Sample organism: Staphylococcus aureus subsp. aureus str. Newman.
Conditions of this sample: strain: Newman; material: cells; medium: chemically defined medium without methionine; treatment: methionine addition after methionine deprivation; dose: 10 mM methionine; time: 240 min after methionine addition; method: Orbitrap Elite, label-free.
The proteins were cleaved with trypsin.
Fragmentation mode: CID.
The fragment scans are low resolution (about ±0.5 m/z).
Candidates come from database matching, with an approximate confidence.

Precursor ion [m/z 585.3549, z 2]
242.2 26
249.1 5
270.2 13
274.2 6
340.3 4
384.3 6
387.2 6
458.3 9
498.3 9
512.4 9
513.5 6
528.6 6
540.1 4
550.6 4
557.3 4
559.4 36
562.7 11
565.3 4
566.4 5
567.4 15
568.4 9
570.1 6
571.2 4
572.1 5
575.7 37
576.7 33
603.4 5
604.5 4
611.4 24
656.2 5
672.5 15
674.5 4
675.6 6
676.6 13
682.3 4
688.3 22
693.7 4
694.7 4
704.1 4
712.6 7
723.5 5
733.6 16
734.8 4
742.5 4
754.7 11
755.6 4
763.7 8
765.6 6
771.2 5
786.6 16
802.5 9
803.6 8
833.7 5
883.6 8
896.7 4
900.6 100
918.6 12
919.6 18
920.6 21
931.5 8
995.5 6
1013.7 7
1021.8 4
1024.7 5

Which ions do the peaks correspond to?
y2: 274.2
y3: 387.2
y4: 458.3
y5: 559.4
y6: 672.5
y7: 786.6
y8: 900.6
y9: 1013.7
b2: 270.2
b3: 384.3
b4: 498.3
b5: 611.4
b6: 712.6
y8-NH3: 883.6
b7-H2O: 765.6
a2: 242.2

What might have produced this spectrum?
(+57.02)-VLNNITAIVR
Reliability: strong

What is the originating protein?
Proline--tRNA ligase (proS, A6QGG3), residues 49 to 58.

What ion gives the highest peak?
You are looking at y8 at m/z 900.6, which corresponds to the last 8 residues (NNITAIVR), charge 1+.

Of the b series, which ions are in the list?
b2, b3, b4, b5 and b6.